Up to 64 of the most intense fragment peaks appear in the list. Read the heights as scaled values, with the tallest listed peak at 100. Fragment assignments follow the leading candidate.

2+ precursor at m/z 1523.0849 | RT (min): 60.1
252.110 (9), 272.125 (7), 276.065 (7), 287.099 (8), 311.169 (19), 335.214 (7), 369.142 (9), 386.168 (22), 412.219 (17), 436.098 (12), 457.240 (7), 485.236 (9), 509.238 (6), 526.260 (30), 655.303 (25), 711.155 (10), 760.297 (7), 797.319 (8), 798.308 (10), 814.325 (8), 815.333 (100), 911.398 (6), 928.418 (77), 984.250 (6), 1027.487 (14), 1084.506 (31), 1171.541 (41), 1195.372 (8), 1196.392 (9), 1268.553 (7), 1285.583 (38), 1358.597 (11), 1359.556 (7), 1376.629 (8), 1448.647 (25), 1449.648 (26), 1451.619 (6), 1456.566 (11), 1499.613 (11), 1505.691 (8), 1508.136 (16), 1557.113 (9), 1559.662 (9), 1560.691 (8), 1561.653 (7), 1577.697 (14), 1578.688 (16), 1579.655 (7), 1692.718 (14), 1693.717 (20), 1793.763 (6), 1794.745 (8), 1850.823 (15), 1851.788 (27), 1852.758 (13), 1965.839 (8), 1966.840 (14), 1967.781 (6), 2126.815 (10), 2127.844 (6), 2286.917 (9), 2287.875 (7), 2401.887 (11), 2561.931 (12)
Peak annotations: 272.125 = int. DGV, 276.065 = int. C[+57.0215]D, 287.099 = int. NDG, 311.169 = y2, 369.142 = b4-17, 386.168 = b4, 412.219 = y3, 436.098 = int. C[+57.0215]DC[+57.0215], 457.240 = a5, 485.236 = b5, 509.238 = y4-17, 526.260 = y4, 655.303 = y5, 760.297 = b7, 797.319 = y6-18, 798.308 = y6-17, 815.333 = y6, 911.398 = y7-17, 928.418 = y7, 1027.487 = y8, 1084.506 = y9, 1171.541 = y10, 1268.553 = y11-17, 1285.583 = y11, 1448.647 = y12, 1449.648 = y12 13C, 1577.697 = y13, 1578.688 = y13 13C, 1692.718 = y14, 1693.717 = y14 13C, 1793.763 = y15
Rank 1: VNDGVC[+57.0215]DC[+57.0215]C[+57.0215]DGTDEYNSGVIC[+57.0215]ENTC[+57.0215]K[+4.0251]
Assignment confidence: firm, 99%
Modifications: carbamidomethylation on C6, carbamidomethylation on C8, carbamidomethylation on C9, carbamidomethylation on C21, carbamidomethylation on C25 and a SILAC label on K26
Formula: C116H177[2H]4N35O51S5
Monoisotopic mass: 3044.1500 Da
Precursor mass error: +1.7 ppm
Matched intensity: 67%
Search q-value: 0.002
Source protein: Glucosidase 2 subunit beta (PRKCSH, P14314)
Protein positions: 92-117
Neutral mass: 3044.155 Da

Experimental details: The sample was taken from Homo sapiens. Sample details: strain: Jurkat (CD22BBz CAR clone) co-incubated with NALM6; material: cells; time: 15 min co-incubation; extract: phosphopeptides (TiO2 and Fe-NTA enrichment); fraction: high pH fraction 6. Proteins were digested with trypsin. Acquisition: HCD on Q Exactive HF-X.